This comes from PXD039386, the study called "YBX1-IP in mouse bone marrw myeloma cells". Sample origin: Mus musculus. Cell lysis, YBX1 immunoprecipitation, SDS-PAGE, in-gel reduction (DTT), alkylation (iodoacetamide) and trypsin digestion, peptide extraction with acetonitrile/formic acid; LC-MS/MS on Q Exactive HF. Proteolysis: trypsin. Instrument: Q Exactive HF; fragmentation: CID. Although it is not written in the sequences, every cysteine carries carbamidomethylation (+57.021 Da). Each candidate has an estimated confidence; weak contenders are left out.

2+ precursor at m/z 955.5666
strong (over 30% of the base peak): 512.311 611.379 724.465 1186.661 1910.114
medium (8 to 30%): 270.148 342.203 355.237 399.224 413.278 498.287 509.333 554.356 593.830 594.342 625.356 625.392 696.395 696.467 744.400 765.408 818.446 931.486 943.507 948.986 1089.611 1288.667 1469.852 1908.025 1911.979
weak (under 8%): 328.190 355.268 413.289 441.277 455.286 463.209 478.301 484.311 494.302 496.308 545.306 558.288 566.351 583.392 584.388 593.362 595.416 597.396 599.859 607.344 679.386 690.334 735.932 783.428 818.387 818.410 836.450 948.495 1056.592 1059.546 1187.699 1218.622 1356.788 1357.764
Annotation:
1910.114	parent
1186.661	y11
611.379	b6
724.465	b7
593.830	y11++
554.356	b5
342.203	b3
696.467	a7
413.278	a4
1089.611	y10
1469.852	y14
399.224	internal EVLG
441.277	b4
558.288	y5
1356.788	y13
328.190	internal VEV
545.306	y10++
593.362	b6-H2O
Call: IVEVLGIPPAHILDQAPK
Assignment confidence: 90%
Other contenders: -
Calculated mass: 1909.1037 Da; Precursor error: +7.8 ppm; Matched intensity: 51%; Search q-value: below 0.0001; Protein: Dual specificity tyrosine-phosphorylation-regulated kinase 1A (Dyrk1a, Q61214); Position in protein: 373-390; Organism: Mus musculus; Observed mass: 1909.119 Da; Stretches of unproven order: I1-E3, P9-L13, D14-K18